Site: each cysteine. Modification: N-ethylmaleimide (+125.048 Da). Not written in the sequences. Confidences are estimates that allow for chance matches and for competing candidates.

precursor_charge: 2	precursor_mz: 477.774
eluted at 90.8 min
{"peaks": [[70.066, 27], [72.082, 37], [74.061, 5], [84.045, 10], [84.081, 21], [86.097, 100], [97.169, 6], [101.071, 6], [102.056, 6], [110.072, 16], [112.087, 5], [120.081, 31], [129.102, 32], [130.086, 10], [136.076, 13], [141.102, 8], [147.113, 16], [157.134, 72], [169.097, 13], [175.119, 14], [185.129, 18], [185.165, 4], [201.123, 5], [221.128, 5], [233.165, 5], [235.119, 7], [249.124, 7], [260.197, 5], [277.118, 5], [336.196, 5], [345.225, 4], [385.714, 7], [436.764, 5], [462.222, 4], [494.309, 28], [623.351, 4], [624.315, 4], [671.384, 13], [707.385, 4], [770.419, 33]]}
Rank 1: AIFEPHLK
Confidence: 0.99
Intensity explained: 74%
Observed mass: 953.533 Da
Fragment assignments:
m/z 86.097: imm. L/I
m/z 157.134: a2+
m/z 770.419: y6+
m/z 129.102: y1-H2O+
m/z 120.081: imm. F
m/z 494.309: y4+
m/z 70.066: imm. P
m/z 84.081: imm. K-NH3
m/z 185.129: b2+
m/z 147.113: y1+
m/z 110.072: imm. H
m/z 84.045: imm. E-H2O
m/z 130.086: y1-NH3+
m/z 385.714: y6++
m/z 249.124: int. FE-CO
m/z 235.119: int. PH
m/z 102.056: imm. E
m/z 277.118: int. FE
m/z 260.197: y2+
m/z 623.351: y5+

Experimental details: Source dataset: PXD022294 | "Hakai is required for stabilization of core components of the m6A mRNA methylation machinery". This one is from Drosophila melanogaster. Sample details: strain: S2R+; material: cells; genotype: control knockdown (lacZ dsRNA). Protease for the digest: trypsin. MS instrument: Q Exactive Plus | fragmentation: HCD.